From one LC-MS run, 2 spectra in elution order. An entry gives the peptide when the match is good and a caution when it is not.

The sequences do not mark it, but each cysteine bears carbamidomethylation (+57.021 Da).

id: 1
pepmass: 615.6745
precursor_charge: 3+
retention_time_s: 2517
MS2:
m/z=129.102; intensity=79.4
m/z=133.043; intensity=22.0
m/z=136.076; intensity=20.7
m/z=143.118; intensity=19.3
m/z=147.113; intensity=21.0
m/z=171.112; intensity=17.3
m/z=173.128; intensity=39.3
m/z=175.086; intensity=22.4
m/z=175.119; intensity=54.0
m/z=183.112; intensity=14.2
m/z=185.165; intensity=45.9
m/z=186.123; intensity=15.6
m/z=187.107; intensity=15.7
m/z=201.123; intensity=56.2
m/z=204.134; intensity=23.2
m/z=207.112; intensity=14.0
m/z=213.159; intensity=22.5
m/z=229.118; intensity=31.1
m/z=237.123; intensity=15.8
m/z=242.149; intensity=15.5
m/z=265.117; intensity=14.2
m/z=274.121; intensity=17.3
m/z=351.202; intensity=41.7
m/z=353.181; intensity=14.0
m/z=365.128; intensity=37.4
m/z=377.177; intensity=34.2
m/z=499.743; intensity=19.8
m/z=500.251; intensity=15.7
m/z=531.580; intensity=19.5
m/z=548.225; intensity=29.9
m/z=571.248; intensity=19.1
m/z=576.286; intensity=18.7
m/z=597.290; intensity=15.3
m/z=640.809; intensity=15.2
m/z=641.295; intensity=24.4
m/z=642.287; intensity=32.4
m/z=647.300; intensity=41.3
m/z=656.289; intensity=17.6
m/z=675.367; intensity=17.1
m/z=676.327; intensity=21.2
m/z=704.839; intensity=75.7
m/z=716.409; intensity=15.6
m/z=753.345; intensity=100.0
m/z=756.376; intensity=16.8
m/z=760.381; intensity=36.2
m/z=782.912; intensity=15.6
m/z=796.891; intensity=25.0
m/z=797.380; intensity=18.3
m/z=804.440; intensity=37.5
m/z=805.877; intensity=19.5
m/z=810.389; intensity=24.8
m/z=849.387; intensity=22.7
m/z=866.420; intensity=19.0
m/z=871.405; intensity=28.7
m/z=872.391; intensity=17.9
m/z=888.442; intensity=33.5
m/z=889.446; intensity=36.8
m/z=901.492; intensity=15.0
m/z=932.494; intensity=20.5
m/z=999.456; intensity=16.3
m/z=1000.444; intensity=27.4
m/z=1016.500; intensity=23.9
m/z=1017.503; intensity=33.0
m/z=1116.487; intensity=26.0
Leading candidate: VGKETVQTTEDQILKR
Est. probability: 35%
Identified fragments: y1 +R at 175.119; y7 at 901.492; a2 at 129.102
Probable co-eluting peptide: VLQQLVEEDR (2+), giving b2 at 213.159; y5 at 647.300; y6 at 760.381; y7 at 888.442; y8 at 1016.500

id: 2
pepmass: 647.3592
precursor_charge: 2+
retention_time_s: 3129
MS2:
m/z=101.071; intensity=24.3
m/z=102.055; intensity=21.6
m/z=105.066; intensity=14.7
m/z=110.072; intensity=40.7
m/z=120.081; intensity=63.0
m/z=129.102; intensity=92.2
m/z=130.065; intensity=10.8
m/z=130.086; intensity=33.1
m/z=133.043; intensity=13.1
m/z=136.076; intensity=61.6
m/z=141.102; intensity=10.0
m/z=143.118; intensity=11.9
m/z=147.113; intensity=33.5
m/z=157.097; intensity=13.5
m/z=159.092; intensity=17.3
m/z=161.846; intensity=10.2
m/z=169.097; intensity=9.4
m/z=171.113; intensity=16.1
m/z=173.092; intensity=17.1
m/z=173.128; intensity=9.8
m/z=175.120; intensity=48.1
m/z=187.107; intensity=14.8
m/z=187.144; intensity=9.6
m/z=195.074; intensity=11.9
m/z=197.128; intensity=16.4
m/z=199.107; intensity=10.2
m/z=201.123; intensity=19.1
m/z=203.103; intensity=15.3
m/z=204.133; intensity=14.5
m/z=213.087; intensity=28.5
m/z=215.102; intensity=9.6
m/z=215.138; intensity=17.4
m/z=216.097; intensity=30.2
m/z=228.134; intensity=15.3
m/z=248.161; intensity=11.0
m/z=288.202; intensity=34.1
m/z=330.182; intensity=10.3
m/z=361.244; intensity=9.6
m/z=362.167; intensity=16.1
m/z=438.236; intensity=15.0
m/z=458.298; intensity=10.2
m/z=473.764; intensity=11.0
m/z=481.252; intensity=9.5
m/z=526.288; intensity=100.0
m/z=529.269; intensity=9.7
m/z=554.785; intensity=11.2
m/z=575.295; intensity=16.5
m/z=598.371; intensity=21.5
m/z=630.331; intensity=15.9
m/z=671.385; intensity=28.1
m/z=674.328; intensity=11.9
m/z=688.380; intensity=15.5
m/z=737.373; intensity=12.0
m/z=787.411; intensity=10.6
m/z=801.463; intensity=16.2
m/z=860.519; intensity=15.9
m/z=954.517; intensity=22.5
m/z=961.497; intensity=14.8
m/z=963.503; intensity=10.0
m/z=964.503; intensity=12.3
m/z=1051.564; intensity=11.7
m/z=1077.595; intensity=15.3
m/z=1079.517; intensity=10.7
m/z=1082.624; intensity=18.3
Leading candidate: unassigned

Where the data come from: This sample is of Homo sapiens origin. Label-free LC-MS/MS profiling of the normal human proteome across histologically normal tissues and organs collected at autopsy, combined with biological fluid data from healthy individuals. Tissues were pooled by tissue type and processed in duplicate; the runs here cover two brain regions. Recorded for this sample: material: frontal cortex; clinical group: normal. Digestion: trypsin. Instrument: Q Exactive HF; fragmentation: HCD.